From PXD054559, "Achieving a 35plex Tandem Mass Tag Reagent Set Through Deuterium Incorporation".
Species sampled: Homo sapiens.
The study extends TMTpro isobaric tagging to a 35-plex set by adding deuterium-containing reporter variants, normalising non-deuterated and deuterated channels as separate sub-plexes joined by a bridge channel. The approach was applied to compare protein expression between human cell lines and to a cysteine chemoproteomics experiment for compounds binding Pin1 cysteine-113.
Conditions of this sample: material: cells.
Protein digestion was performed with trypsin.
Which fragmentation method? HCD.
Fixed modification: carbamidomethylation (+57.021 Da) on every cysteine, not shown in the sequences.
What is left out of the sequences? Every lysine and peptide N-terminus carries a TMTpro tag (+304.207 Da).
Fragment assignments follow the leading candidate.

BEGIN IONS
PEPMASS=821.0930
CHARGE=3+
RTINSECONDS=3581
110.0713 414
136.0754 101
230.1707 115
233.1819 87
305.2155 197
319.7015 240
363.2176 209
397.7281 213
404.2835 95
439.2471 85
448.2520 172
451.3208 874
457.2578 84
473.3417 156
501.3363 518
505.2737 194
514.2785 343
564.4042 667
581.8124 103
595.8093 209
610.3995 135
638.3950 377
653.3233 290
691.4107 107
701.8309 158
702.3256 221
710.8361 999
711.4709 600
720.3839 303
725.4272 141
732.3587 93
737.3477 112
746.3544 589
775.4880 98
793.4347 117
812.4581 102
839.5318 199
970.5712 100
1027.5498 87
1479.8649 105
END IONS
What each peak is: 710.8361 = b10++; 451.3208 = y1+; 564.4042 = y2+; 711.4709 = y3+; 746.3544 = b11++; 501.3363 = b2+; 110.0713 = immonium H; 638.3950 = b3+; 514.2785 = b7++; 653.3233 = b9++; 319.7015 = b3++; 702.3256 = b10-NH3++; 397.7281 = b5-H2O++; 363.2176 = b4++; 595.8093 = b8++; 839.5318 = y4+; 305.2155 = cleaved tag; 505.2737 = b7-H2O++; 448.2520 = b6-H2O++; 701.8309 = b10-H2O++; 473.3417 = a2+; 725.4272 = b4+; 610.3995 = a3+; 737.3477 = b11-H2O++; 812.4581 = b5+; 136.0754 = immonium Y; 970.5712 = y5+; 1027.5498 = b7+; 457.2578 = b6++
Sequence: PVHSSTNYDDAMQFLK (firm)
Modifications: only the fixed ones | Bonds covered: 14 of 15 | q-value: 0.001 | Species: Homo sapiens | Observed mass: 2460.257 Da | Residues the ladder does not order: P1-V2